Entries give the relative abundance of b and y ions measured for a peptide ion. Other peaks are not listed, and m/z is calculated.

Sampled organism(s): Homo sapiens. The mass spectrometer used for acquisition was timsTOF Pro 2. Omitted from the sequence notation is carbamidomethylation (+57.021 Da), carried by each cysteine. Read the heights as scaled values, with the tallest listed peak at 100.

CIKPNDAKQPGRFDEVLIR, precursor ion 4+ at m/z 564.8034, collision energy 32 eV
288.2030(17)[y2] 401.2871(33)[y3] 499.2697(17)[b4]
500.3555(19)[y4] 528.2687(22)[b9^2+] 601.3380(100)[y10^2+]
613.3126(13)[b5] 629.3981(14)[y5] 665.3673(53)[y11^2+]
728.3396(20)[b6] 729.4148(24)[y12^2+] 744.4250(17)[y6]
764.9333(29)[y13^2+] 799.3767(34)[b7] 822.4468(15)[y14^2+]
879.4683(17)[y15^2+] 891.4935(5)[y7] 927.4717(13)[b8]
927.9947(28)[y16^2+] 928.4596(10)[b16^2+] 985.0016(16)[b17^2+]

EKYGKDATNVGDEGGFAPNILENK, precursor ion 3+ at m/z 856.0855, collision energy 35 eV
503.2824(47)[y4] 553.7775(58)[b10^2+] 704.3230(40)[b13^2+]
730.8544(45)[y14^2+] 827.4622(100)[y7] 837.4101(47)[y16^2+]
870.3972(66)[b17^2+] 898.4993(55)[y8] 1007.4792(32)[b9]
1106.5476(17)[b10] 1163.5691(35)[b11]

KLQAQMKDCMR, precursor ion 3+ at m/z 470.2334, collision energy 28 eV
355.1596(47)[y5^2+] 370.2449(44)[b3] 441.2820(32)[b4]
466.1901(87)[y3] 484.7092(27)[y7^2+] 520.2277(31)[y8^2+]
552.2704(42)[b9^2+] 569.3406(61)[b5] 581.2170(48)[y4]
584.2570(36)[y9^2+] 640.7991(41)[y10^2+] 700.3810(17)[b6]
709.3120(100)[y5] 840.3525(45)[y6] 968.4111(24)[y7]
1039.4481(23)[y8]

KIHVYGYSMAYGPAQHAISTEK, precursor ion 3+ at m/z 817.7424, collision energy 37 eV
276.1554(52)[y2] 377.2031(31)[y3] 379.2452(70)[b3]
393.2112(68)[y7^2+] 464.2351(65)[y4] 474.7505(50)[b8^2+]
478.3136(77)[b4] 540.2708(70)[b9^2+] 541.2855(59)[y10^2+]
569.7962(93)[y11^2+] 575.7893(59)[b10^2+] 577.3192(45)[y5]
641.3770(9)[b5] 648.3563(37)[y6] 651.3279(82)[y12^2+]
657.3210(40)[b11^2+] 685.8317(59)[b12^2+] 686.8464(36)[y13^2+]
698.3984(72)[b6] 769.8766(86)[b14^2+] 785.4152(23)[y7]
795.8827(41)[y15^2+] 861.4617(39)[b7] 902.4354(39)[b16^2+]
905.9250(54)[y17^2+] 948.4938(48)[b8] 987.4567(70)[y18^2+]
994.4960(53)[b18^2+] 1036.9910(51)[y19^2+] 1038.0120(100)[b19^2+]
1079.5343(30)[b9] 1081.5636(42)[y10] 1088.5359(35)[b20^2+]
1105.5204(58)[y20^2+] 1138.5851(50)[y11] 1150.5714(46)[b10]
1153.0571(59)[b21^2+] 1301.6484(8)[y12] 1313.6348(29)[b11]
1370.6561(49)[b12] 1372.6855(74)[y13]